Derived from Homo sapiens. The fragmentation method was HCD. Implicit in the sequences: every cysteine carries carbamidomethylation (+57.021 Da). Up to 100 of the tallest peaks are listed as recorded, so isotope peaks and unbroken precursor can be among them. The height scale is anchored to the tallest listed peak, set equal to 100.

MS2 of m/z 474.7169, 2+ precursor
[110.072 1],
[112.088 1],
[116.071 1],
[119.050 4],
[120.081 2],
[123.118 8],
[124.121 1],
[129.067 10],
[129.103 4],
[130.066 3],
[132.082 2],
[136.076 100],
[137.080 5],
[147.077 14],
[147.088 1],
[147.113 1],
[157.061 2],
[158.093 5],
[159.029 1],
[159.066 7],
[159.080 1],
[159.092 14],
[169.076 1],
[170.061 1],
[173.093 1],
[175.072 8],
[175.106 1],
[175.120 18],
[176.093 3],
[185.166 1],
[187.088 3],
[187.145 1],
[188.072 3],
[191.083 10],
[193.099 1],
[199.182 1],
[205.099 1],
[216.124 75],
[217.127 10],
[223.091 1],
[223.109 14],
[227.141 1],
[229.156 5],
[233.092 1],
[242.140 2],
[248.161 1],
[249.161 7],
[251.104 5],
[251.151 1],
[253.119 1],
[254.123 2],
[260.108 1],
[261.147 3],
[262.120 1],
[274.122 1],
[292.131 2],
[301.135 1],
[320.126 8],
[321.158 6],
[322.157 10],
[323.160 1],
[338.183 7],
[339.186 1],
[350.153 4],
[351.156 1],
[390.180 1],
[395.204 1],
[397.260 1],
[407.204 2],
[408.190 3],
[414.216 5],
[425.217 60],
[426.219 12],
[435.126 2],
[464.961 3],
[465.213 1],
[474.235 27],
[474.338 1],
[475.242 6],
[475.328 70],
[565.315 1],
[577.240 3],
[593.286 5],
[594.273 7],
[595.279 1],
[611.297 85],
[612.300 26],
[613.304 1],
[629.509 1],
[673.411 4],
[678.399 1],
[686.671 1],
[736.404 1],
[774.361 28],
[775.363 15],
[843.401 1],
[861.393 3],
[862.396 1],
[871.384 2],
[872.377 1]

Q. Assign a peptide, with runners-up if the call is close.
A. SSYWSYR (confidence 99%)

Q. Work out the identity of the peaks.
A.
112.088	imm. R-NH3
136.076	imm. Y
137.080	imm. Y M+1
147.077	a2
157.061	b2-H2O
158.093	y1-NH3
159.092	imm. W
175.072	b2
175.120	y1
223.109	internal SY-CO
233.092	internal SY-H2O
251.104	internal SY
274.122	internal WS
320.126	b3-H2O
321.158	y2-NH3
322.157	internal YW-CO
323.160	internal YW-CO M+1
338.183	y2
339.186	y2 M+1
350.153	internal YW
351.156	internal YW M+1
407.204	y3-H2O
408.190	y3-NH3
425.217	y3
426.219	y3 M+1
593.286	y4-H2O
594.273	y4-NH3
595.279	y4-NH3 M+1
611.297	y4
612.300	y4 M+1
613.304	y4 M+2
774.361	y5
775.363	y5 M+1
861.393	y6
862.396	y6 M+1

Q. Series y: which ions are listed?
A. y1, y2, y3, y4, y5 and y6.

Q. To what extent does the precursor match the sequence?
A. Using the theoretical m/z of 474.7141, one obtains an error of +5.8 ppm.